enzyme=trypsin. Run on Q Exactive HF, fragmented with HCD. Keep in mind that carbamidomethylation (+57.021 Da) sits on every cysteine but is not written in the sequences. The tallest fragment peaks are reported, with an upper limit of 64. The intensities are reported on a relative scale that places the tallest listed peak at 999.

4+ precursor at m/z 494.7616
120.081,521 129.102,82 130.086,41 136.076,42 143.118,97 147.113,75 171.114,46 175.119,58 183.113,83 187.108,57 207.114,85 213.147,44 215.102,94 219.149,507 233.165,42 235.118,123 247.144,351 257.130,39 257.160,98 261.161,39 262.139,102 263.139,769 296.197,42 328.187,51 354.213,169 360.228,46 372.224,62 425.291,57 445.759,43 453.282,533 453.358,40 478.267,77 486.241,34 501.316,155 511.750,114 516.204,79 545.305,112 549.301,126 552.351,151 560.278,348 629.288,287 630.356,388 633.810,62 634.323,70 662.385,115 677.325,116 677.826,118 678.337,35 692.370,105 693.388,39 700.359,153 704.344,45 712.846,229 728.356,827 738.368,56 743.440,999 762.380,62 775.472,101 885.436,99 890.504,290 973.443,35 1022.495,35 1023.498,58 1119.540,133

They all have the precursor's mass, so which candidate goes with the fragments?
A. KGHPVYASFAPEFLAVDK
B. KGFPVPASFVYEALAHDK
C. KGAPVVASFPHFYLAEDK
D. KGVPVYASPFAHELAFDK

KGAPVVASFPHFYLAEDK (C). The b and y ions that match come to 2 for A, 2 for B, 16 for C and 3 for D.

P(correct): 99%
Peaks accounted for: b3-H2O(2+) at 120.081, y1-H2O at 129.102, y1-NH3 at 130.086, immonium Y at 136.076, y1 at 147.113, b3 at 257.160, y2 at 262.139, internal PVV at 296.197, b4 at 354.213, b5 at 453.282, y8(2+) at 511.750, b6 at 552.351, y9(2+) at 560.278, y10(2+) at 633.810, y11(2+) at 677.325, y11(2+) iso1 at 677.826, b13-H2O(2+) at 692.370, b8-NH3 at 693.388, y12(2+) at 712.846, y6 at 738.368, y13(2+) at 762.380, y7 at 885.436, y8 at 1022.495, y9 at 1119.540
Probably co-isolated: VFLENVIR (2+), giving y1 at 175.119, b2 at 247.144, b3 at 360.228, y4 at 501.316, y5 at 630.356, y6 at 743.440, y7 at 890.504